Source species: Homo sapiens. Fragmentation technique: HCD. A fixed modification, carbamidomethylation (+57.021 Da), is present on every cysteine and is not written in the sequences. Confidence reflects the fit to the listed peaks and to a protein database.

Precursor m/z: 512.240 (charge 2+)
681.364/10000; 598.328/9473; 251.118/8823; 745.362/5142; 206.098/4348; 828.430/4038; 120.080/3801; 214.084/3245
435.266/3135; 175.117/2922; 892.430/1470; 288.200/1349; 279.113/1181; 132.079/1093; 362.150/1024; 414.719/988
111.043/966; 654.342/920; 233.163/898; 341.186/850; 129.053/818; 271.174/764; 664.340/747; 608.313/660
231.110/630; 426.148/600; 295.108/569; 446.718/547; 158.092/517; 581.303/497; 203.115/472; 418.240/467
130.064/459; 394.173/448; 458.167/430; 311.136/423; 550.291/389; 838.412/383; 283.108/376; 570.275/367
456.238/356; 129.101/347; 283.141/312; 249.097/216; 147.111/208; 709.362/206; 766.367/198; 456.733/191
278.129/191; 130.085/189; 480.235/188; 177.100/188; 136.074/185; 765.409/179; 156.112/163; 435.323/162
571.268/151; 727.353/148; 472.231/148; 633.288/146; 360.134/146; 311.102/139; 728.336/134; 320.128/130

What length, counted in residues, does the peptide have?
7 amino acid residues.

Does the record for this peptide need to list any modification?
Yes, oxidation on M3.

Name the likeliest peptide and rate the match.
MFM(+15.99)YFLR - 0.99

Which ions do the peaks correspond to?
120.080: F immonium; 136.074: Y immonium; 158.092: y1-17; 175.117: y1; 251.118: a2; 271.174: y2-17; 279.113: b2; 283.108: int. M(+15.99)Y-28; 283.141: int. YF-28; 288.200: y2; 295.108: int. FM(+15.99); 311.102: int. M(+15.99)Y; 311.136: int. YF; 362.150: b3-64; 414.719: y6-64^2+; 418.240: y3-17; 426.148: b3; 435.266: y3; 446.718: y6^2+; 458.167: int. FM(+15.99)Y; 480.235: precursor-64^2+; 581.303: y4-17; 598.328: y4; 681.364: y5-64; 728.336: y5-17; 745.362: y5; 828.430: y6-64; 892.430: y6

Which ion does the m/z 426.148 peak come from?
The peak at m/z 426.148 is assigned to b3, which represents the first 3 residues (MFM), charge 1+.

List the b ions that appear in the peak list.
b2 and b3.